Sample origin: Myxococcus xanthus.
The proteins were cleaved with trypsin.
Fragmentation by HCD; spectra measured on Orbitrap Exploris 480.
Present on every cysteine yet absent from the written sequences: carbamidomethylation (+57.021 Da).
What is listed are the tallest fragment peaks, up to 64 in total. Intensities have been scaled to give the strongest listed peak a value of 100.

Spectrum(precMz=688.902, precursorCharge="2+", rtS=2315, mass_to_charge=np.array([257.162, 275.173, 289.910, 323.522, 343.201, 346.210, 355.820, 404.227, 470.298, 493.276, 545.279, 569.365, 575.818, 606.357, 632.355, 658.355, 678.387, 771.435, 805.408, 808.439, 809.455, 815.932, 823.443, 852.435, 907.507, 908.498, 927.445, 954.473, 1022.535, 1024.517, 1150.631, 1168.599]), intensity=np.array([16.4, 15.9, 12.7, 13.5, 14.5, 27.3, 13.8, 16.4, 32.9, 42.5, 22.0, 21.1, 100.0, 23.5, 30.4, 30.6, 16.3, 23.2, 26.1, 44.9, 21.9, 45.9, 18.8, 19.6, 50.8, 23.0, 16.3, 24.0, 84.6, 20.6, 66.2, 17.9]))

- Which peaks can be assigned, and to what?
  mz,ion
257.162,y3-H2O
275.173,y3
343.201,internal KDV
346.210,y4
404.227,internal FAGK
470.298,b4
493.276,y5
569.365,b5
575.818,y11++
606.357,y6
632.355,y12++
771.435,b7
808.439,y8
907.507,y9
1022.535,y10
1150.631,y11

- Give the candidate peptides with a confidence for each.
  LLKDVMAIFAGKA
P(correct): 99%